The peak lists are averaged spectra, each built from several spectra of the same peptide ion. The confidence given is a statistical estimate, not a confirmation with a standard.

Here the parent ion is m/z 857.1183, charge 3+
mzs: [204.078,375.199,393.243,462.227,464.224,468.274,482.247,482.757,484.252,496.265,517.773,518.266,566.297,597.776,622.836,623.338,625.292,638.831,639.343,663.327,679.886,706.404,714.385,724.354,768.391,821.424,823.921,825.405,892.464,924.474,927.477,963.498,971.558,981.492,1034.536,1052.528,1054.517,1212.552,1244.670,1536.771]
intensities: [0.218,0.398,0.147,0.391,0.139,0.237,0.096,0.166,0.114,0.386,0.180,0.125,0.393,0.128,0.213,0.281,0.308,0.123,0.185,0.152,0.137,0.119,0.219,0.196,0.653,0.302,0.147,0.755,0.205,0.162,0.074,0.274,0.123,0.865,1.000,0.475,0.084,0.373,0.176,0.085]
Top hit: VPDALPLDAAAPLLC[Carbamidomethyl]AGVTVYSPMK [secure, 98%]
Chemical formula: C116H189N27O34S2
Calculated mass: 2568.3332 Da
Share of listed intensity explained: 72%
Cleavages seen: 16 of 24
Matched peaks: 1034.536 -> b11; 981.492 -> y9; 825.405 -> y7; 768.391 -> y14^2+; 1052.528 -> y10; 375.199 -> y3; 462.227 -> y4; 496.265 -> b5; 1212.552 -> y11; 625.292 -> y5; 821.424 -> b8; 963.498 -> b10; 468.274 -> a5; 892.464 -> b9; 724.354 -> y6; 1244.670 -> b13; 924.474 -> y8; 663.327 -> y12^2+; 597.776 -> y11-18^2+; 706.404 -> b7; 484.252 -> int. PLLC[Carbamidomethyl]; 482.247 -> y9-18^2+

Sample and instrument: The biological material was derived from Zea mays. These are CID spectra.